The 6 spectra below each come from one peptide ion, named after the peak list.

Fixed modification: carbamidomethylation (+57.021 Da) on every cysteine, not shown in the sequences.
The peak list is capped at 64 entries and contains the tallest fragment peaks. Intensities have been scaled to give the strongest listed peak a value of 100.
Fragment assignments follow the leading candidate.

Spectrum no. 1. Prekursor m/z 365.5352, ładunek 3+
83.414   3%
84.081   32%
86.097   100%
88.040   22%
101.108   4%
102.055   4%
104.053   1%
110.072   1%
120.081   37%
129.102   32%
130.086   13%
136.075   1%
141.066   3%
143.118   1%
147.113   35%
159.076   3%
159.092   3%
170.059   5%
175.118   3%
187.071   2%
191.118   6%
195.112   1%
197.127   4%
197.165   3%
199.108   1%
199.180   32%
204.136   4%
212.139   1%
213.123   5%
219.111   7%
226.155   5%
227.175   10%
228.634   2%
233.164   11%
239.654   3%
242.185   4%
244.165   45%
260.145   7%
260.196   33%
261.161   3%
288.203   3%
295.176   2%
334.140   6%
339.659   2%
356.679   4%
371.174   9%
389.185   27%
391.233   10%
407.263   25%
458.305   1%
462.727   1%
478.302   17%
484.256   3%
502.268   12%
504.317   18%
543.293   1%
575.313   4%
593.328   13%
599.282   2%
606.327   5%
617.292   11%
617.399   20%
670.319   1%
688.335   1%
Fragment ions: 84.081 [imm. K-NH3], 86.097 [imm. L/I], 88.040 [imm. D], 101.108 [a(1)], 102.055 [imm. E], 104.053 [imm. M], 120.081 [imm. F], 129.102 [y(1)-H2O], 130.086 [y(1)-NH3], 147.113 [y(1)], 159.076 [internal-DA-CO], 187.071 [internal-DA], 191.118 [internal-AF-CO], 204.136 [y(3)²⁺], 219.111 [internal-AF], 233.164 [internal-FL-CO], 239.654 [y(4)²⁺], 242.185 [y(2)-H2O], 260.145 [b(2)], 260.196 [y(2)], 261.161 [internal-FL], 334.140 [internal-DAF], 371.174 [b(3)-H2O], 389.185 [b(3)], 407.263 [y(3)], 478.302 [y(4)], 484.256 [b(4)-H2O], 502.268 [b(4)], 575.313 [y(5)-H2O], 593.328 [y(5)], 599.282 [b(5)-H2O], 617.292 [b(5)], 670.319 [b(6)-H2O], 688.335 [b(6)]
Candidate: KMELDAFLK, near certain, 99%
PTMs: none
Cleavages seen: 7 of 8
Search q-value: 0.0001
Source protein: ATP synthase subunit alpha, mitochondrial (ATPA, P92549)

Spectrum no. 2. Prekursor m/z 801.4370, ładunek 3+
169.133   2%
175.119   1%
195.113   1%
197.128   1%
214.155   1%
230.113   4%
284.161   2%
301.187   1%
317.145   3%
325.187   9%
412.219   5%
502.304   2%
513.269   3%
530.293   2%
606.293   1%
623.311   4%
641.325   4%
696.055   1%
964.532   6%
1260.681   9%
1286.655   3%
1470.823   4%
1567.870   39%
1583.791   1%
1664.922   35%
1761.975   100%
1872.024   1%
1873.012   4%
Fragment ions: 169.133 [internal-PV-CO], 175.119 [y(1)], 195.113 [internal-PP], 197.128 [internal-PV], 230.113 [b(2)], 284.161 [internal-SPV], 317.145 [b(3)], 325.187 [internal-PVQ], 412.219 [internal-QSPV], 502.304 [internal-PPPPL], 513.269 [b(5)], 623.311 [b(6)-H2O], 641.325 [b(6)], 696.055 [y(21)³⁺], 964.532 [y(10)], 1260.681 [y(13)], 1470.823 [y(15)], 1567.870 [y(16)], 1664.922 [y(17)], 1761.975 [y(18)], 1872.024 [y(19)-H2O], 1873.012 [y(19)-NH3]
Candidate: TQSPVQPPPPLPAQPHSAAGGVIR, very likely, 90%
PTMs: none
Cleavages seen: 10 of 23
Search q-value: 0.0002

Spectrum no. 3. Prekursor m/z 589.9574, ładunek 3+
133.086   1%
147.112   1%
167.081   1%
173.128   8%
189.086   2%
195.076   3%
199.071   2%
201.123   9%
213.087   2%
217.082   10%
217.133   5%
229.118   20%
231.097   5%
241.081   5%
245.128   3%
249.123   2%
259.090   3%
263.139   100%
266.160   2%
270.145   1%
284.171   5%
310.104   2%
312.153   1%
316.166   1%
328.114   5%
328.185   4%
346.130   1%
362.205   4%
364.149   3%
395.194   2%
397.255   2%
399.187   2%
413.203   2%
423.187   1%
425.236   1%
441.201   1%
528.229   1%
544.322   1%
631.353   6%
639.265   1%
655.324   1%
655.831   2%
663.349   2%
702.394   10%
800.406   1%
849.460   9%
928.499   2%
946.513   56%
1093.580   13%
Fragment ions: 147.112 [y(1)], 231.097 [a(2)], 241.081 [b(2)-H2O], 259.090 [b(2)], 266.160 [y(2)-H2O], 284.171 [y(2)], 316.166 [internal-PFA], 328.114 [b(3)-H2O], 364.149 [internal-SEF], 397.255 [y(3)], 425.236 [y(7)²⁺], 441.201 [b(4)-H2O], 528.229 [b(5)-H2O], 544.322 [y(4)], 631.353 [y(5)], 663.349 [internal-PFASFL], 702.394 [y(6)], 849.460 [y(7)], 928.499 [y(8)-H2O], 946.513 [y(8)], 1093.580 [y(9)]
Candidate: EESLSEFPFASFLHK, near certain, 99%
PTMs: none
Cleavages seen: 10 of 14
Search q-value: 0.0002

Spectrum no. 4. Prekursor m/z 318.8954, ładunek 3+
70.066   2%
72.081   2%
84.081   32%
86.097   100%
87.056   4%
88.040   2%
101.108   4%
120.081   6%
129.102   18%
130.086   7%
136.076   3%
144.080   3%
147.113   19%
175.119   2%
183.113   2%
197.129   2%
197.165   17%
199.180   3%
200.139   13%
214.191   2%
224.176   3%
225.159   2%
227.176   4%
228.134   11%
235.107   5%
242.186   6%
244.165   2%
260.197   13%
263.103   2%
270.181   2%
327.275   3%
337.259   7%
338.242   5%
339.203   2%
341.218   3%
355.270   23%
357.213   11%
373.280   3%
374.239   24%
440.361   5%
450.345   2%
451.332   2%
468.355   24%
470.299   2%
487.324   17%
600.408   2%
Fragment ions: 84.081 [imm. K-NH3], 86.097 [imm. L/I], 87.056 [imm. N], 101.108 [a(1)], 129.102 [y(1)-H2O], 130.086 [y(1)-NH3], 147.113 [y(1)], 199.180 [internal-LL-CO], 200.139 [internal-LN-CO], 214.191 [a(2)], 224.176 [b(2)-H2O], 225.159 [b(2)-NH3], 227.176 [internal-LL], 228.134 [internal-LN], 242.186 [b(2)], 244.165 [y(4)²⁺], 260.197 [y(2)], 327.275 [a(3)], 337.259 [b(3)-H2O], 338.242 [b(3)-NH3], 341.218 [internal-LLN], 355.270 [b(3)], 357.213 [y(3)-NH3], 374.239 [y(3)], 440.361 [a(4)], 450.345 [b(4)-H2O], 451.332 [b(4)-NH3], 468.355 [b(4)], 470.299 [y(4)-NH3], 487.324 [y(4)], 600.408 [y(5)]
Candidate: KLLLLNLK, near certain, 99%
PTMs: none
Cleavages seen: 6 of 7
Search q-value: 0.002

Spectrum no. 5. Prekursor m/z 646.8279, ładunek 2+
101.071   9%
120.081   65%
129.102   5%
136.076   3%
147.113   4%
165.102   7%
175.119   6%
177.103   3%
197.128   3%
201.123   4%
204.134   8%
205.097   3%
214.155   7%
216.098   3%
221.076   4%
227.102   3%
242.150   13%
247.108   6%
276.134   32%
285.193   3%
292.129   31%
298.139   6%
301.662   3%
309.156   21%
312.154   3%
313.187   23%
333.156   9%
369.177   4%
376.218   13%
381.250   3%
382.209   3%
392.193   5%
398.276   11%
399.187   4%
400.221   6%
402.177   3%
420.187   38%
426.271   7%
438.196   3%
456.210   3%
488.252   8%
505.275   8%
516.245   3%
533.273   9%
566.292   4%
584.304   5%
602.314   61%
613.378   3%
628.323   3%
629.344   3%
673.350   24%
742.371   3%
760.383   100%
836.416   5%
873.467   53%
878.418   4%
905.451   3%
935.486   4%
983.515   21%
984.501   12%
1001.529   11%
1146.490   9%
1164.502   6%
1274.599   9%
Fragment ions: 101.071 [imm. Q], 120.081 [imm. F], 129.102 [y(1)-H2O], 147.113 [y(1)], 177.103 [internal-GF-CO], 201.123 [internal-IS], 204.134 [y(2)], 205.097 [internal-GF], 214.155 [internal-QI-CO], 227.102 [internal-PE], 242.150 [internal-QI], 276.134 [internal-FQ], 292.129 [b(3)], 298.139 [internal-APE], 301.662 [y(6)²⁺], 333.156 [internal-GFQ], 369.177 [internal-APEA], 376.218 [y(4)], 392.193 [a(4)], 399.187 [internal-PEAT], 400.221 [internal-QISA], 402.177 [b(4)-H2O], 420.187 [b(4)], 456.210 [internal-PEATG], 505.275 [a(5)], 516.245 [b(5)-NH3], 533.273 [b(5)], 566.292 [y(11)-NH3²⁺], 584.304 [y(6)-H2O], 602.314 [y(6)], 673.350 [y(7)], 742.371 [y(8)-H2O], 760.383 [y(8)], 873.467 [y(9)], 983.515 [y(10)-H2O], 984.501 [y(10)-NH3], 1001.529 [y(10)]
Candidate: SGFQISAPEATGK, near certain, 99%
PTMs: none
Cleavages seen: 8 of 12
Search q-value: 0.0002

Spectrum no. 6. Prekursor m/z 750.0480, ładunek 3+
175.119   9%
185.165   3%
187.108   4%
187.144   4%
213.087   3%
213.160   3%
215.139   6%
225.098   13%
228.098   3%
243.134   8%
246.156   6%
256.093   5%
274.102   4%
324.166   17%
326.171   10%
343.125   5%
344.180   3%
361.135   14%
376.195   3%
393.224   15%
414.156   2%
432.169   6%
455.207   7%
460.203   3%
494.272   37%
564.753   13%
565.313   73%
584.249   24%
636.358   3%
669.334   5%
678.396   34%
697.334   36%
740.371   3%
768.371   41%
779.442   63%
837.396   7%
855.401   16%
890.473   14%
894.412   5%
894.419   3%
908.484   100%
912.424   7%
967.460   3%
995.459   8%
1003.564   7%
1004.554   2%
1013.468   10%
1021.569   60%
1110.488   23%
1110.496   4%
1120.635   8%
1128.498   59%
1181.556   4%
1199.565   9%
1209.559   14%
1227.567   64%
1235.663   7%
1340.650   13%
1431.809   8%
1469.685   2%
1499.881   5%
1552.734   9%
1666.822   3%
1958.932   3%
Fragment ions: 175.119 [y(1)], 185.165 [internal-VI-CO], 187.144 [internal-TL-CO], 213.160 [internal-VI], 215.139 [internal-TL], 225.098 [b(2)], 243.134 [internal-EI], 246.156 [y(2)], 256.093 [internal-GTD-H2O], 274.102 [internal-GTD], 324.166 [b(3)], 326.171 [internal-IET-H2O], 344.180 [internal-IET], 361.135 [internal-SGTD], 376.195 [y(3)-NH3], 393.224 [y(3)], 455.207 [b(4)], 494.272 [y(4)], 564.753 [b(11)²⁺], 565.313 [y(5)], 584.249 [b(5)], 669.334 [a(6)], 678.396 [y(6)], 697.334 [b(6)], 740.371 [a(7)], 768.371 [b(7)], 779.442 [y(7)], 837.396 [b(8)-H2O], 855.401 [b(8)], 890.473 [y(8)-H2O], 894.412 [b(9)-H2O], 908.484 [y(8)], 912.424 [b(9)], 995.459 [b(10)-H2O], 1003.564 [y(9)-H2O], 1013.468 [b(10)], 1021.569 [y(9)], 1110.488 [b(11)-H2O], 1120.635 [y(10)], 1128.498 [b(11)], 1199.565 [a(12)], 1209.559 [b(12)-H2O], 1227.567 [b(12)], 1235.663 [y(11)], 1340.650 [b(13)], 1469.685 [b(14)], 1552.734 [b(15)-H2O]
Candidate: SHVMEIASGTDVIETLATFAR, near certain, 99%
PTMs: none
Cleavages seen: 19 of 20
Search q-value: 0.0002

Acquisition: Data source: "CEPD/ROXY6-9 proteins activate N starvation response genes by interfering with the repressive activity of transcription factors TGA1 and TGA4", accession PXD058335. The sample is from Arabidopsis thaliana. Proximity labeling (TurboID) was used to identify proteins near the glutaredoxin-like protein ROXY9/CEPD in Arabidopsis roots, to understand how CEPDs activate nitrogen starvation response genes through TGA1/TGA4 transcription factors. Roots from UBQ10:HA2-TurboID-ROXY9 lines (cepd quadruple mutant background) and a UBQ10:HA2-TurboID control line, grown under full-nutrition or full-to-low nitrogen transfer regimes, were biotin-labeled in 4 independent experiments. Peptides were produced with trypsin as the protease. The instrument was Q Exactive HF. These are deconvoluted peaks, so an ion of higher charge, the precursor included, can appear at its 1+ m/z.